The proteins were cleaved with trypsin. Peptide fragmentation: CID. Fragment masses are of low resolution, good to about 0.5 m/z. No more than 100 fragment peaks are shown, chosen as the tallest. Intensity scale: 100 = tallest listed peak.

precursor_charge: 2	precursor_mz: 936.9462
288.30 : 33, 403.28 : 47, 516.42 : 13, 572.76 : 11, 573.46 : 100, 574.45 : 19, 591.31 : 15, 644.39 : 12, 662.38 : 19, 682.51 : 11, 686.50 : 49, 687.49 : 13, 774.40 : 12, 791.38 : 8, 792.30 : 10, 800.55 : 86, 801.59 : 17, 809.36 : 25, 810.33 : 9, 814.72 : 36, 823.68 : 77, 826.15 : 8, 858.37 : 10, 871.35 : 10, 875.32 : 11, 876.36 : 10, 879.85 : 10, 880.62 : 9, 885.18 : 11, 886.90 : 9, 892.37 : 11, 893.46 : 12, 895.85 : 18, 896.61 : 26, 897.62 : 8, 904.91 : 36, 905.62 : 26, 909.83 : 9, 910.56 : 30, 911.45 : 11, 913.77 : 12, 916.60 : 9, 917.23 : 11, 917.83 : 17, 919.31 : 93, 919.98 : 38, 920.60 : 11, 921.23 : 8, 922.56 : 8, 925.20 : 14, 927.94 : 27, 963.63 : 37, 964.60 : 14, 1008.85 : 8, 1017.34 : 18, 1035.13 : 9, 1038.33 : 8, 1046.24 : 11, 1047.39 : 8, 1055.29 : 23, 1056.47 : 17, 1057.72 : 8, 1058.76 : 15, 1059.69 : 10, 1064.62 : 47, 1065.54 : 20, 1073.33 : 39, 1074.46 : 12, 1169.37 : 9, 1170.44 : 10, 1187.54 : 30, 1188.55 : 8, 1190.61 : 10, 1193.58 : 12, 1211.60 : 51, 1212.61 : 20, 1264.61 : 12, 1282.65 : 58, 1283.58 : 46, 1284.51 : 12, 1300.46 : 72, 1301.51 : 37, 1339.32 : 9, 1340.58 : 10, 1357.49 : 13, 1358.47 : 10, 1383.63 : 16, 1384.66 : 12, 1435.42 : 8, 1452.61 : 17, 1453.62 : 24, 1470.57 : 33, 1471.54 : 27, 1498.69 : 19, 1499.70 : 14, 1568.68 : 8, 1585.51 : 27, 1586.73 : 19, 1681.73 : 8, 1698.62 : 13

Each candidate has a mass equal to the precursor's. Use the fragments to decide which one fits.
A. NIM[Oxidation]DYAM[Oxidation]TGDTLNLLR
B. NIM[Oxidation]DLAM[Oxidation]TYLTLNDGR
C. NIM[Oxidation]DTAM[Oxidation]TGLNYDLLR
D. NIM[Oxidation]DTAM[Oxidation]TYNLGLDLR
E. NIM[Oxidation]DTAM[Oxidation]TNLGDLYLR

Option D: NIM[Oxidation]DTAM[Oxidation]TYNLGLDLR. The matched b and y ions number 9 for A, 7 for B, 17 for C, 25 for D and 15 for E.

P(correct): 99%
Ion assignments:
573.46: y5
800.55: y7
823.68: y14++
1300.46: b11
1282.65: y11
1211.60: y10
686.50: y6
403.28: y3
1064.62: y9
1283.58: y11 M+1
1073.33: b9
1301.51: b11 M+1
963.63: y8
288.30: y2
1470.57: b13
1187.54: b10
910.56: b8
1471.54: b13 M+1
927.94: prec-H2O++
809.36: b7
1453.62: b13-NH3
1065.54: y9 M+1
1212.61: y10 M+1
1498.69: y13
662.38: b6
574.45: y5 M+1
1452.61: b13-H2O
801.59: y7 M+1
1383.63: y12
591.31: b5
964.60: y8 M+1
1499.70: y13 M+1
1357.49: b12
1698.62: b15
516.42: y4
687.49: y6 M+1
893.46: b8-NH3
644.39: b6-H2O
1074.46: b9 M+1
1384.66: y12 M+1
911.45: b8 M+1
892.37: b8-H2O
792.30: b7-NH3
1358.47: b12 M+1
1170.44: b10-NH3
1340.58: b12-NH3
810.33: b7 M+1
791.38: b7-H2O
1681.73: b15-NH3
1568.68: b14-NH3
1188.55: b10 M+1